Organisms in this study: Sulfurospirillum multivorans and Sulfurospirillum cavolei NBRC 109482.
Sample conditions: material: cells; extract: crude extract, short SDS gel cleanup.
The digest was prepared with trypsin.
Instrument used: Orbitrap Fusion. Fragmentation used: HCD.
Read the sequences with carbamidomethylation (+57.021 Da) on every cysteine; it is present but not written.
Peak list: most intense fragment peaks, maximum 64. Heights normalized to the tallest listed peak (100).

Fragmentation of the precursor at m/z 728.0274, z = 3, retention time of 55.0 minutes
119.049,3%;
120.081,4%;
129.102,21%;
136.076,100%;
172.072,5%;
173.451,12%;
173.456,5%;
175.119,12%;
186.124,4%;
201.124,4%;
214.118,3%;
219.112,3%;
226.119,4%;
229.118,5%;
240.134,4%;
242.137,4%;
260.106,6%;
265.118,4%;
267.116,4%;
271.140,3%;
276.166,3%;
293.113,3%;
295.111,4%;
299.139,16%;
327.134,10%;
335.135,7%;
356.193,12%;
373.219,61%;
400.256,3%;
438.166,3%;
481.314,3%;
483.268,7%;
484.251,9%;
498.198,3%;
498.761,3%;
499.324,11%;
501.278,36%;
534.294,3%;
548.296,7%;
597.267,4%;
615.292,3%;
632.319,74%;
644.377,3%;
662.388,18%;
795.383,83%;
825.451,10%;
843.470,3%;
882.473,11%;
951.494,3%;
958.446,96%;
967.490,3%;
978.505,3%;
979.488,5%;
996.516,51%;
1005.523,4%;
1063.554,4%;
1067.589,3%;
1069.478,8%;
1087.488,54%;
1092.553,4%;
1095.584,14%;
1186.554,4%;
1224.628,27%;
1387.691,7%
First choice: KIGTVYYGNVEYYMQPTR (very strong, 99%)
PTMs: none; Explained intensity: 91%; Bond coverage: 14 of 17; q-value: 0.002; Neutral mass: 2181.060 Da; Stretches of unproven order: K1-T4
Fragment annotation: 136.076: imm(Y); 172.072: int. GN; 175.119: y1; 186.124: int. NV-CO; 201.124: int. TV; 214.118: int. NV; 226.119: int. QP; 229.118: int. VE; 242.137: y4-H2O++; 260.106: int. MQ; 265.118: int. EY-CO; 267.116: int. YM-CO; 271.140: int. GNV; 276.166: y2; 293.113: int. EY; 295.111: int. YM; 299.139: int. YY-CO; 327.134: int. YY; 335.135: int. YGN; 356.193: y3-NH3; 373.219: y3; 400.256: b4; 481.314: b5-H2O; 483.268: y4-H2O; 484.251: y4-NH3; 498.198: int. YYGN; 498.761: b9++; 499.324: b5; 501.278: y4; 548.296: b10++; 615.292: y5-NH3; 632.319: y5; 644.377: b6-H2O; 662.388: b6; 795.383: y6; 825.451: b7; 882.473: b8; 958.446: y7; 978.505: b9-H2O; 979.488: b9-NH3; 996.516: b9; 1067.589: a10; 1069.478: y8-H2O; 1087.488: y8; 1095.584: b10; 1186.554: y9; 1224.628: b11; 1387.691: b12